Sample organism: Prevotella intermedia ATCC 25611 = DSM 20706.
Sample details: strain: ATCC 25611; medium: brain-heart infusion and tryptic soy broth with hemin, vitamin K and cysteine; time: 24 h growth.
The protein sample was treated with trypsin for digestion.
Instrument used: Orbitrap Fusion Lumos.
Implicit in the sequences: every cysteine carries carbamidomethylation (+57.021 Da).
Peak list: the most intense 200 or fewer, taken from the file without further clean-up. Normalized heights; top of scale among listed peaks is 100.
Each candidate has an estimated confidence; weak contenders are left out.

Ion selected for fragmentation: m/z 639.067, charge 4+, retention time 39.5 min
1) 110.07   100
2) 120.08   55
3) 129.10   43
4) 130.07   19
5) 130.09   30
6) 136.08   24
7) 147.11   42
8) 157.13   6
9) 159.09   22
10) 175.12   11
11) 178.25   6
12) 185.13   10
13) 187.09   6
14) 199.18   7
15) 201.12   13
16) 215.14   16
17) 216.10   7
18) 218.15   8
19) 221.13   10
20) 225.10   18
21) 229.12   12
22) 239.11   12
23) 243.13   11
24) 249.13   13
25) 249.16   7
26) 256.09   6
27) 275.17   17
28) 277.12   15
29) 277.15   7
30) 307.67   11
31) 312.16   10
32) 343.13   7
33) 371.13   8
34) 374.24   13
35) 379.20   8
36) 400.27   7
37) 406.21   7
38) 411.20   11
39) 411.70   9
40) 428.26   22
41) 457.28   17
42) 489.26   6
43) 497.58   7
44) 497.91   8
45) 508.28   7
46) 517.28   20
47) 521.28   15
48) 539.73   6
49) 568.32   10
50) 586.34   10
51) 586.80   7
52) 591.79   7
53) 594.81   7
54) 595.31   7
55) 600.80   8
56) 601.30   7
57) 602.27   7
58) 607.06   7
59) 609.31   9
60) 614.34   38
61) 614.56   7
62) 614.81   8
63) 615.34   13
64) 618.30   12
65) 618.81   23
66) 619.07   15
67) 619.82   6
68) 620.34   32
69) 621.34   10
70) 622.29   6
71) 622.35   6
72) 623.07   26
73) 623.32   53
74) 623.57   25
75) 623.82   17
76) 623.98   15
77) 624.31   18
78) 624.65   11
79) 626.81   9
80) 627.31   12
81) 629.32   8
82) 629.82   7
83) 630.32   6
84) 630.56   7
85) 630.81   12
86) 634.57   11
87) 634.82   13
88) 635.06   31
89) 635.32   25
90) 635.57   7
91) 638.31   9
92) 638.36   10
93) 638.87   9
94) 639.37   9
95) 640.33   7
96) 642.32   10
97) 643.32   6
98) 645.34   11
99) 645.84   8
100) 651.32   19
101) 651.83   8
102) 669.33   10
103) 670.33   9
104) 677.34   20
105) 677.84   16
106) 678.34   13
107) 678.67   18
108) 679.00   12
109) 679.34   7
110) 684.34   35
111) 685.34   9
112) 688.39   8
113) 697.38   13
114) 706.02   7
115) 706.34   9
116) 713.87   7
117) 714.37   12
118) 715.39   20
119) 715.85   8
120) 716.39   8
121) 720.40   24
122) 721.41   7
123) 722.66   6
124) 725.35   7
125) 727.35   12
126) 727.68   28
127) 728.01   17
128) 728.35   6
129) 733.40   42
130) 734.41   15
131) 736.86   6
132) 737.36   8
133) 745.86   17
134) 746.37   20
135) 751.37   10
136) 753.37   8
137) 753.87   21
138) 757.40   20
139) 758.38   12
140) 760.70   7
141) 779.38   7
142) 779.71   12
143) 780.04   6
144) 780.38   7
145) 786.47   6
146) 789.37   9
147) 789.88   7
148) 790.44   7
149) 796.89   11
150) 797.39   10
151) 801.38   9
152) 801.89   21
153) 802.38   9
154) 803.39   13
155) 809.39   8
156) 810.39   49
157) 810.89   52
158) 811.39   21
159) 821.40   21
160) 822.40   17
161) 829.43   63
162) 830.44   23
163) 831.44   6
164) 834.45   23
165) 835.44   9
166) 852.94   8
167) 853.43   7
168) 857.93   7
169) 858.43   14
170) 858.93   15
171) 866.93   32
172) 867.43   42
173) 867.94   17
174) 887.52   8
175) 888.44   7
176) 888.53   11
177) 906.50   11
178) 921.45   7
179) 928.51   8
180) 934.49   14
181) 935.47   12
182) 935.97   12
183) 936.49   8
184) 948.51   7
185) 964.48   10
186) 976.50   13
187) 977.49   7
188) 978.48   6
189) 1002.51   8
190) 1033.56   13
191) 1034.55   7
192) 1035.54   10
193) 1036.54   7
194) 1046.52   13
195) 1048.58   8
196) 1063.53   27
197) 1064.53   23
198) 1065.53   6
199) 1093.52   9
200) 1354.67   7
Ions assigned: y1 147.11; y2 218.15; y3 275.17; y4 374.24; y5 521.28; y6 684.34; y7 821.40; y7^2+ 411.20; y8 934.49; y11^2+ 626.81; y12^2+ 677.34; y13^2+ 745.86; y13^3+ 497.58; b4 428.26; b5 614.34; b5^2+ 307.67; b6 715.39; b7 829.43; b8 976.50; b9 1063.53; b10^2+ 600.80; b11^2+ 651.32; b13^2+ 753.37; b14^2+ 810.39; b15^2+ 866.93; b16^2+ 935.47; b16^3+ 623.98; b20^3+ 779.38; y1-18 129.10; y1-17 130.09; y2-17 201.12; y5-64 457.28; y6-64 620.34; y7-64 757.40; y7-64^2+ 379.20; y11-64^2+ 594.81; y11-17^2+ 618.30; y12-64^2+ 645.34; y13-64^2+ 713.87; y13-18^2+ 736.86; b6-18 697.38; b7-18^2+ 406.21; b10-18^2+ 591.79; b11-18^2+ 642.32; b12-18^2+ 715.85; b15-18^2+ 857.93; b15-17^2+ 858.43; a4 400.27; a5 586.34; a8 948.51; a9 1035.54; precursor-64^4+ 623.07; precursor-18^4+ 634.57; precursor-17^4+ 634.82; int TL 215.14; int TN 216.10; int TF-28 221.13; int SH 225.10; int HT 239.11; int TF 249.13; immonium H 110.07; immonium F 120.08; immonium Y 136.08; immonium W 159.09; y7^2+ 13C 411.70; y13^3+ 13C 497.91; y11-64^2+ 13C 595.31; b10^2+ 13C 601.30; b5 13C 615.34; y6-64 13C 621.34; y6-64 13C2 622.35; precursor-64^4+ 13C 623.32; precursor-64^4+ 13C2 623.57; precursor-64^4+ 13C3 623.82; b16^3+ 13C 624.31; b16^3+ 13C2 624.65; y11^2+ 13C 627.31; precursor-17^4+ 13C 635.06; precursor-17^4+ 13C2 635.32; precursor-17^4+ 13C3 635.57; y12-64^2+ 13C 645.84; b11^2+ 13C 651.83; y12^2+ 13C 677.84; y12^2+ 13C2 678.34; y6 13C 685.34; y13-64^2+ 13C 714.37; b6 13C 716.39; y13-18^2+ 13C 737.36; y13^2+ 13C 746.37; b20^3+ 13C 779.71; b20^3+ 13C2 780.04; b14^2+ 13C 810.89; b14^2+ 13C2 811.39; y7 13C 822.40; b7 13C 830.44; b7 13C2 831.44; b15-17^2+ 13C 858.93; b15^2+ 13C 867.43; b15^2+ 13C2 867.94; b16^2+ 13C 935.97; a9 13C 1036.54; b9 13C 1064.53; b9 13C2 1065.53
Peptide matches:
  RGTLWTNFSHTFGNLHYM(+15.99)VGAK, 0.99
Mods: oxidation on M18 | Formula: C116H169N33O31S | Calculated mass: 2552.2383 Da | Backbone bonds with an ion: 17 of 21 | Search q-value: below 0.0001 | Measured neutral mass: 2552.239 Da | Stretches of unproven order: R1-L4, F12-G13